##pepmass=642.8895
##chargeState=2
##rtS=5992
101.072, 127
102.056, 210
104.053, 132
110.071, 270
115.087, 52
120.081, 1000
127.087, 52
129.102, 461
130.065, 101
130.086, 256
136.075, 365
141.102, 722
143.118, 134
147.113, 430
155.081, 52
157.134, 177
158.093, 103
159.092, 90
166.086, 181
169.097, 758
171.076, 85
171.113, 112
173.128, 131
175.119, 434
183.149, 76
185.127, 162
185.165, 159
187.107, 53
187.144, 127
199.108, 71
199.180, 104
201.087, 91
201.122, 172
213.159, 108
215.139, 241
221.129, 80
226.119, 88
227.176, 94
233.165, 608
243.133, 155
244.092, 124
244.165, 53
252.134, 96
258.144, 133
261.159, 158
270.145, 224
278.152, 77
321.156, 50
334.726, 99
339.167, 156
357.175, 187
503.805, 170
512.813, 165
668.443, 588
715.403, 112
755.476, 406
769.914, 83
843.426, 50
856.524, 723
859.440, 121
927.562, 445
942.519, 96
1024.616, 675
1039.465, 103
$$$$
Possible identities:
1. IFPATSPAILVR: very high
Modifications: none
Explained intensity: 60%
Bonds covered: 6 of 11
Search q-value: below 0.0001
Order not fixed by the main ion series: I1-F2, P7-V11
Interpreted peaks:
| m/z | ion |
|---|---|
| 175.119 | y1 +R |
| 668.443 | y6 |
| 334.726 | y6^2 |
| 755.476 | y7 +S |
| 856.524 | y8 +T |
| 927.562 | y9 +A |
| 1024.616 | y10 +P |
| 512.813 | y10^2 |
| 261.159 | b2 +IF |
| 158.093 | y1-NH3 |
| 503.805 | y10-H2O^2 |
| 233.165 | a2 |
| 141.102 | int. PA-CO |
| 157.134 | int. AI-CO |
| 169.097 | int. PA |
| 185.127 | int. AI |
| 185.165 | int. LV-CO |
| 199.180 | int. IL-CO |
| 213.159 | int. LV |
| 227.176 | int. IL |
| 252.134 | int. PAT-H2O |
| 270.145 | int. PAT |
| 357.175 | int. PATS |
| 120.081 | imm. F |

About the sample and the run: In terms of species, the sample is from Glycine max. Experimental condition: material: leaf; setting: growth chamber, vermiculite; time: 28 days after planting. Digestion: trypsin. Acquired on Q Exactive HF.